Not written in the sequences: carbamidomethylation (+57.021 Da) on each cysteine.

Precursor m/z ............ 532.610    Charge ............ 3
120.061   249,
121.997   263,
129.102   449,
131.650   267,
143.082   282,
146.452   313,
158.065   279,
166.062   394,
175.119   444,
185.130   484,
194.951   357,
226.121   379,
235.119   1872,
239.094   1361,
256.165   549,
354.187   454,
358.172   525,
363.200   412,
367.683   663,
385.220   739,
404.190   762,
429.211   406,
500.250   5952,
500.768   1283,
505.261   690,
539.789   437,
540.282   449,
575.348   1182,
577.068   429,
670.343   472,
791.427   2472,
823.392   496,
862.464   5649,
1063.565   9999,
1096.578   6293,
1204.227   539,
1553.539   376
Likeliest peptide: AANKDPHATDVITSR (0.99)
PTMs: none
Molecular formula: C66H110N22O24
Calculated monoisotopic mass: 1594.8063 Da
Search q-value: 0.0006
Source protein: La-related protein 1-like (LOC113508673, A0A7E5X2W4)
Taxon: Trichoplusia ni
Neutral mass: 1594.808 Da
Residues whose order the peaks leave open: N3-K4, P6-H7, T9-D10, V11-I12, T13-S14
Fragment assignments:
y1	175.119
y3	363.200
y5	575.348
y7	791.427
y8	862.464
y10	1096.578
b2	143.082
b4	385.220
b5	500.250
b7(2+)	367.683
y10-H2O(2+)	539.789
y10-NH3(2+)	540.282
internal-PH	235.119
internal-NKD	358.172
internal-ANKD	429.211

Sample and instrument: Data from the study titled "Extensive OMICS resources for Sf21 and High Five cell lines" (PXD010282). Species listed for the study: Spodoptera frugiperda and Trichoplusia ni. Conditions of this sample: strain: High Five; material: cells; extract: tryptic peptides, high pH reversed-phase prefractionated; method: MaxQuant Andromeda peak list, HCD FTMS. Protease: trypsin. Fragments with a clear isotope pattern were recalculated as singly charged ions.